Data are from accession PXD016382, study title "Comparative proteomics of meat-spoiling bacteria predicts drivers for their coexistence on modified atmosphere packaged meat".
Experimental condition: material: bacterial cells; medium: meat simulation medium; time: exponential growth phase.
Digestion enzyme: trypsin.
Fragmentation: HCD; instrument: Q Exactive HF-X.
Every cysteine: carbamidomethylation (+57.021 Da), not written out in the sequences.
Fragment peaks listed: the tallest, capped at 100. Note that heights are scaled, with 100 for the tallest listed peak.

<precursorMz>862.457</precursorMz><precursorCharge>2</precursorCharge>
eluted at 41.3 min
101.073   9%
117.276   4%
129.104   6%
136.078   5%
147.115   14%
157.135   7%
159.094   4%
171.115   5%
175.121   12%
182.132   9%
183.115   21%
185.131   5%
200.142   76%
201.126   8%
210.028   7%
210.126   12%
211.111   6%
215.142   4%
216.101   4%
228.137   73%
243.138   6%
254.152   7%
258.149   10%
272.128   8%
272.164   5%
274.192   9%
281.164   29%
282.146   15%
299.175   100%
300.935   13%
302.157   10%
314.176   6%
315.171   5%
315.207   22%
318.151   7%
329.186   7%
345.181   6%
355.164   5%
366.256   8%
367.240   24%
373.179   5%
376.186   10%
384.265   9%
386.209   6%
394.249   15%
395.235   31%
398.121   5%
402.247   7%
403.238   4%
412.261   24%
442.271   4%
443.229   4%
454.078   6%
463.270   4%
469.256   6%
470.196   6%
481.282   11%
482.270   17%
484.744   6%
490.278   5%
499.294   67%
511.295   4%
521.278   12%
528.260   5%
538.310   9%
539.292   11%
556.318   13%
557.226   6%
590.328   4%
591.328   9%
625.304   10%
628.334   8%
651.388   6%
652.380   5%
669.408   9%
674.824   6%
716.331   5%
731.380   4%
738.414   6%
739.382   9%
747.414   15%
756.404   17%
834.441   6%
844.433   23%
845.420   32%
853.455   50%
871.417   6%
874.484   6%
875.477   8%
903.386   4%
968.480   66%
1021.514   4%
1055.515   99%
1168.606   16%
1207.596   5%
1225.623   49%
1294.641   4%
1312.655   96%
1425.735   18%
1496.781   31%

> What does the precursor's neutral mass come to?
It is 1722.899 Da, since (m/z − 1.00728) × 2 gives that value.

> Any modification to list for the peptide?
No, none.

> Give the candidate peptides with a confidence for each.
QVAISGISPDQEPSPAK 99%

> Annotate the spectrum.
101.073 [a1], 129.104 [y1-H2O], 147.115 [y1], 157.135 [internal AI-CO], 171.115 [internal VA], 185.131 [internal AI], 200.142 [a2], 201.126 [y2-NH3], 210.126 [b2-H2O], 211.111 [b2-NH3], 228.137 [b2], 254.152 [internal AIS-H2O], 258.149 [internal ISG], 272.164 [internal AIS], 281.164 [b3-H2O], 282.146 [b3-NH3], 299.175 [b3], 315.207 [y3], 329.186 [internal AISG], 345.181 [internal SGIS], 355.164 [internal QEP], 384.265 [a4], 394.249 [b4-H2O], 395.235 [b4-NH3], 412.261 [b4], 470.196 [internal PDQE], 481.282 [b5-H2O], 482.270 [b5-NH3], 484.744 [y9^2+], 499.294 [b5], 528.260 [y10^2+], 538.310 [b6-H2O], 539.292 [b6-NH3], 556.318 [b6], 628.334 [y6], 651.388 [b7-H2O], 652.380 [b7-NH3], 669.408 [b7], 756.404 [y7], 853.455 [precursor-H2O^2+], 968.480 [y9], 1055.515 [y10], 1168.606 [y11], 1225.623 [b12], 1294.641 [y13-H2O], 1312.655 [y13], 1425.735 [y14], 1496.781 [y15]

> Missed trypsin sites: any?
Zero.